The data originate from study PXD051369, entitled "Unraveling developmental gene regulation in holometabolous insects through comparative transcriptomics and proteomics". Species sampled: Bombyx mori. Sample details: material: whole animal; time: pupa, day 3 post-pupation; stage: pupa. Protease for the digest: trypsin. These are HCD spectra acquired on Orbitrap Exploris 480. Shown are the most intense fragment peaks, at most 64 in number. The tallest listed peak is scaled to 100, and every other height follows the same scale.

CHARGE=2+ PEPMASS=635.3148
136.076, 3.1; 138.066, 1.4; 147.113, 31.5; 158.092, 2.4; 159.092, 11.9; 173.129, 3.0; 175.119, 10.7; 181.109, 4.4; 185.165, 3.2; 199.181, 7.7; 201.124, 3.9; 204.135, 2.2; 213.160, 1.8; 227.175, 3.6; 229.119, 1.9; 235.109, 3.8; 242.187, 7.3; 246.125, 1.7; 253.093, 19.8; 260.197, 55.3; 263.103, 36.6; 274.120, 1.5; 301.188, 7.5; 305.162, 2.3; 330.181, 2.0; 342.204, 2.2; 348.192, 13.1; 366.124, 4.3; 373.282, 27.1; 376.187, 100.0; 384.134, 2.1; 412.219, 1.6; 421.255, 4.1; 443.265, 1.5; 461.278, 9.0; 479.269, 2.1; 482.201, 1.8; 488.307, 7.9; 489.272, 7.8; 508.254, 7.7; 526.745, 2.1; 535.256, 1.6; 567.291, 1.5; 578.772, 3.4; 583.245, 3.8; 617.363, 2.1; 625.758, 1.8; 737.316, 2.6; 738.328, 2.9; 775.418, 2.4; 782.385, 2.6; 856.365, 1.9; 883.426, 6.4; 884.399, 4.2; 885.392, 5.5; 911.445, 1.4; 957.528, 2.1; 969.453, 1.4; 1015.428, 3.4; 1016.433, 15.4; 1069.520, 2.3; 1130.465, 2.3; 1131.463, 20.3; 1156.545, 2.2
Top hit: ISWTNTHEPGK
Assignment confidence: 99%
Modifications: none; Chemical formula: C56H84N16O18; Calculated mass: 1268.6149 Da; Mass error: +0.1 ppm; Share of listed intensity explained: 16%; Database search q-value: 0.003; Observed mass: 1268.615 Da
Peak labels:
147.11 → y1
159.09 → imm. W
301.19 → y3
883.43 → y8
201.12 → b2
578.77 → y10 2+
173.13 → a2
782.39 → y7
1069.52 → y9
1156.55 → y10
204.14 → y2
526.75 → y9-NH3 2+
535.26 → y9 2+
412.22 → y4-H2O
567.29 → y5
969.45 → b8